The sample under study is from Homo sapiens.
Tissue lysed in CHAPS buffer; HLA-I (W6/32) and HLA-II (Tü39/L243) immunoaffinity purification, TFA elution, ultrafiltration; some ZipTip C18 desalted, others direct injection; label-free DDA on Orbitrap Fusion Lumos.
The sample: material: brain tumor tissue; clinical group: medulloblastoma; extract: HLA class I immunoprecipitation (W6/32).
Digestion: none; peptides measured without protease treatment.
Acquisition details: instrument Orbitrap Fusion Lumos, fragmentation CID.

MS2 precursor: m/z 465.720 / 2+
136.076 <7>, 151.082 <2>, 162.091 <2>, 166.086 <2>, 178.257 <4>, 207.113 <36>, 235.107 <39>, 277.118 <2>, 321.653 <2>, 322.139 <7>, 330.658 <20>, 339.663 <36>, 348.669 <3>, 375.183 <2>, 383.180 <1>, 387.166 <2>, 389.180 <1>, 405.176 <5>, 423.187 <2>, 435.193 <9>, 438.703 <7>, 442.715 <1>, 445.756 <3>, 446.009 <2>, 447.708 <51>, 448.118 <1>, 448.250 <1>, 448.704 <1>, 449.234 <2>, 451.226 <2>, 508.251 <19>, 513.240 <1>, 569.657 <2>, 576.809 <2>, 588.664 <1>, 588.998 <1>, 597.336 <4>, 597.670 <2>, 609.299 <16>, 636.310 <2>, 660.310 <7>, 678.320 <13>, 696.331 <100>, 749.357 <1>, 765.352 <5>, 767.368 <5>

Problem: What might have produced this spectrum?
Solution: {"YASTGREF": "99%"}

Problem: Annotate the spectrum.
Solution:
166.086 → y1
451.226 → y3
508.251 → y4
609.299 → y5
696.331 → y6
348.669 → y6++
767.368 → y7
235.107 → b2
322.139 → b3
423.187 → b4
636.310 → b6
765.352 → b7
383.180 → b7++
277.118 → y2-H2O
678.320 → y6-H2O
339.663 → y6-H2O++
749.357 → y7-H2O
375.183 → y7-H2O++
405.176 → b4-H2O
207.113 → a2
136.076 → Imm-Y

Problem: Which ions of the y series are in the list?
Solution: y1, y3, y4, y5, y6 and y7.

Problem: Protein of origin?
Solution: Exocyst complex component 4 (EXOC4, Q96A65), residues 418 to 425.